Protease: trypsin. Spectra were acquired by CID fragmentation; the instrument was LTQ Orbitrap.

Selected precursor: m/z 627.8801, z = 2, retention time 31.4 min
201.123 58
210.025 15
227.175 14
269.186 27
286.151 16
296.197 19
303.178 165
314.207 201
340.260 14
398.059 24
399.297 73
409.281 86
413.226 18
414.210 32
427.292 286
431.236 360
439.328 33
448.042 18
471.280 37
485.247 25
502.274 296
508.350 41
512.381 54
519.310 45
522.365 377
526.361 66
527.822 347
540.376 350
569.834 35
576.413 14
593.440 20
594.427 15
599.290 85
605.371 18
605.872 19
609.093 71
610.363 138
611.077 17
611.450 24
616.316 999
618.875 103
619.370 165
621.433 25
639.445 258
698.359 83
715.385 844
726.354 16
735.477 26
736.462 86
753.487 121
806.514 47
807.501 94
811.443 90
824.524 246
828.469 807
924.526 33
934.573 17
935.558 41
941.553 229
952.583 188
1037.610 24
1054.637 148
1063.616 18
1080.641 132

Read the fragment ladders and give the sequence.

Precursor at m/z 627.8801 and 2+, hence neutral mass 1253.746 Da.

y ladder, starting at 19.018 for water plus a proton, read from the C-terminus:
y2 303.178: +284.160 = a gap consistent with Q + R
y3 431.236: +128.058 = Q
y4 502.274: +71.038 = A
y5 616.316: +114.042 = N
y6 715.385: +99.069 = V
y7 828.469: +113.084 = L/I
y8 941.553: +113.084 = L/I
y9 1054.637: +113.084 = L/I
MH+ - last y ion: 200.12 = a gap consistent with L/I + S, or T + V

From the N-terminus, the b series, with one proton (1.007) as its origin:
b2 201.123: +200.116 = a gap consistent with L/I + S, or T + V
b3 314.207: +113.084 = L/I
b4 427.292: +113.085 = L/I
b5 540.376: +113.084 = L/I
b6 639.445: +99.069 = V
b7 753.487: +114.042 = N
b8 824.524: +71.037 = A
b9 952.583: +128.059 = Q
b10 1080.641: +128.058 = Q
Remainder from the last b ion to MH+ minus water: 156.10 = R

That gives <200.116>LLLVNAQQR; these steps do not settle the rest. Read L as L or I.

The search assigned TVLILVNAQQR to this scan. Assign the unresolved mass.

TV weighs 200.116, for the gap of 200.116.
Its calculated mass is 1253.746 Da, and the precursor gives 1253.746.

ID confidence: confident, 99%
Assignments:
303.178  y(2)
431.236  y(3)
502.274  y(4)
616.316  y(5)
715.385  y(6)
828.469  y(7)
941.553  y(8)
471.280  y(8) 2+
1054.637  y(9)
527.822  y(9) 2+
201.123  b(2)
314.207  b(3)
427.292  b(4)
540.376  b(5)
639.445  b(6)
753.487  b(7)
824.524  b(8)
952.583  b(9)
1080.641  b(10)
286.151  y(2)-NH3
413.226  y(3)-H2O
414.210  y(3)-NH3
485.247  y(4)-NH3
599.290  y(5)-NH3
698.359  y(6)-NH3
811.443  y(7)-NH3
924.526  y(8)-NH3
1037.610  y(9)-NH3
519.310  y(9)-NH3 2+
296.197  b(3)-H2O
409.281  b(4)-H2O
522.365  b(5)-H2O
621.433  b(6)-H2O
735.477  b(7)-H2O
736.462  b(7)-NH3
806.514  b(8)-H2O
807.501  b(8)-NH3
934.573  b(9)-H2O
935.558  b(9)-NH3
1063.616  b(10)-NH3
399.297  a(4)
512.381  a(5)
611.450  a(6)
618.875  parent-H2O 2+
619.370  parent-NH3 2+
227.175  int. LI
340.260  int. LIL
439.328  int. VLIL